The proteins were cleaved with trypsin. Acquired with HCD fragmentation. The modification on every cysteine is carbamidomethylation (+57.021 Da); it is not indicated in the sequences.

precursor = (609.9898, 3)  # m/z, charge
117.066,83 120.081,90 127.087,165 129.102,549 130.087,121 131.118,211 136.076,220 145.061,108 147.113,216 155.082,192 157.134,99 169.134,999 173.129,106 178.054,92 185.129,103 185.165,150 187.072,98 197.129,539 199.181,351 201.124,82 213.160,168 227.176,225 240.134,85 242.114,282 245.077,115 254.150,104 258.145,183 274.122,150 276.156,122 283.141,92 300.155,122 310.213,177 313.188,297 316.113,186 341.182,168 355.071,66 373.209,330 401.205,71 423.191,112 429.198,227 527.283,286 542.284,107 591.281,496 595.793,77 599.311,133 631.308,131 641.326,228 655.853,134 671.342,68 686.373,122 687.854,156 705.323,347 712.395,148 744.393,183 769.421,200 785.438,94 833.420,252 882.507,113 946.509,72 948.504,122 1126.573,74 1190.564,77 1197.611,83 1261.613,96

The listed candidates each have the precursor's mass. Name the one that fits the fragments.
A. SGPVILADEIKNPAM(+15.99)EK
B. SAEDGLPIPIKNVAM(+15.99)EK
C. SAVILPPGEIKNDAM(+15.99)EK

A: SGPVILADEIKNPAM(+15.99)EK.

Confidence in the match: very strong
Peaks accounted for:
117.07  a2
129.10  y1-18
130.09  y1-17
145.06  b2
147.11  y1
242.11  b3
254.15  int GPV
258.15  y2-18
276.16  y2
283.14  int NPA
300.16  int LAD
310.21  int PVI
313.19  a4
316.11  int ADE
341.18  b4
423.19  y3
429.20  int LADE
527.28  y5-64
591.28  y5
595.79  y10^2
599.31  y11-64^2
631.31  y11^2
641.33  y6-64
655.85  y12-64^2
687.85  y12^2
705.32  y6
712.40  y13-64^2
744.39  y13^2
769.42  y7-64
833.42  y7
882.51  y8-64
946.51  y8
1126.57  y10-64
1190.56  y10
1197.61  y11-64
1261.61  y11